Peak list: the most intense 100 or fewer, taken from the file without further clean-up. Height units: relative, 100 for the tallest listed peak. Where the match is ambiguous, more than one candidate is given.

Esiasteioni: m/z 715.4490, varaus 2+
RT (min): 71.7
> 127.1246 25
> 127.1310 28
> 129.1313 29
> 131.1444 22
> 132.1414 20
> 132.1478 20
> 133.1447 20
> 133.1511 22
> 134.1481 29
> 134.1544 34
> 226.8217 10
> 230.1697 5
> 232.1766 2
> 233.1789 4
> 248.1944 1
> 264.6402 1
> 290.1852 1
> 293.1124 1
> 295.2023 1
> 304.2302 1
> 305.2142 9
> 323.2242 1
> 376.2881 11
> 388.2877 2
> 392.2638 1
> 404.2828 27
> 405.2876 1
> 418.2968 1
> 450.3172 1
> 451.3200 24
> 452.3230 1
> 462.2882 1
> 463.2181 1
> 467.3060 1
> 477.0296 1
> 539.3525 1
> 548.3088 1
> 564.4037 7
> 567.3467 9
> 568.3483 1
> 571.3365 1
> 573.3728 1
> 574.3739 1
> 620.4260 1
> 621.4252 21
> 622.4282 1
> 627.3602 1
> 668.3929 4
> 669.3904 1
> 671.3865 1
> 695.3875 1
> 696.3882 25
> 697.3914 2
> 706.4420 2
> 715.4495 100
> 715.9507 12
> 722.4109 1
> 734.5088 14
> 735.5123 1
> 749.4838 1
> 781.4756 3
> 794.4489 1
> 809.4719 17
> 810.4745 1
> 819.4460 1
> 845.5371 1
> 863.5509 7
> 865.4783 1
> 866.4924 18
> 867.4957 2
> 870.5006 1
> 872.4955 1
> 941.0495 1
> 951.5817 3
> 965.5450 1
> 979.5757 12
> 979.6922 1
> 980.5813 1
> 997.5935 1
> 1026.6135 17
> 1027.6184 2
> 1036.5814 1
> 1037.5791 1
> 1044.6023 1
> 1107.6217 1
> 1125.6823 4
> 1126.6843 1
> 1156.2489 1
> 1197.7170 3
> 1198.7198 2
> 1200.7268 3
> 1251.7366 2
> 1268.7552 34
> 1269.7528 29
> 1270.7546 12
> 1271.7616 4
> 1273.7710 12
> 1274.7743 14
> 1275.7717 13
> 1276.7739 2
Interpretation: (tmtpro)-VYELGIK(tmtpro) - confident, 99%
Chemical formula: C55[13C]14H114N10[15N]4O17; Monoisotopic mass: 1428.8837 Da; Backbone bonds with an ion: 6 of 6; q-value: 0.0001; Organism: Bdellovibrio bacteriovorus; Measured neutral mass: 1428.883 Da; Order not shown by the fragments: none
Peaks accounted for: 715.45 = p²⁺; 134.15 = tag reporter; 129.13 = tag reporter; 134.15 = tag reporter; 127.13 = tag reporter; 404.28 = b(1); 127.12 = tag reporter; 696.39 = b(3); 451.32 = y(1); 133.15 = tag reporter; 131.14 = tag reporter; 621.43 = y(3); 132.14 = tag reporter; 132.15 = tag reporter; 133.14 = tag reporter; 866.49 = b(5); 809.47 = b(4); 1026.61 = y(6); 734.51 = y(4); 715.95 = p²⁺ 13C; 979.58 = b(6); 376.29 = a(1); 567.35 = b(2); 305.21 = cleaved tag; 863.55 = y(5); 564.40 = y(2); 668.39 = a(3); 781.48 = a(4); 951.58 = a(6); 706.44 = p-H2O²⁺; 1027.62 = y(6) 13C; 867.50 = b(5) 13C; 697.39 = b(3) 13C; 810.47 = b(4) 13C; 539.35 = a(2); 622.43 = y(3) 13C; 845.54 = y(5)-H2O; 452.32 = y(1) 13C; 980.58 = b(6) 13C; 405.29 = b(1) 13C; 463.22 = internal YELG; 293.11 = internal YE; 735.51 = y(4) 13C; 669.39 = a(3) 13C; 568.35 = b(2) 13C

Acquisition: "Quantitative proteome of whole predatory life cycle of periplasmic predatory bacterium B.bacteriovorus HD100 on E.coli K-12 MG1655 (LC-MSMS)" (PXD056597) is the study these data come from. The biological source of the sample is Bdellovibrio bacteriovorus HD100. Recorded for this sample: strain: HD100 and K-12 MG1655; material: cell pellet; genotype: wild type; medium: Ca/HEPES buffer. The proteins underwent trypsin digestion. Instrument used: Orbitrap Fusion Lumos.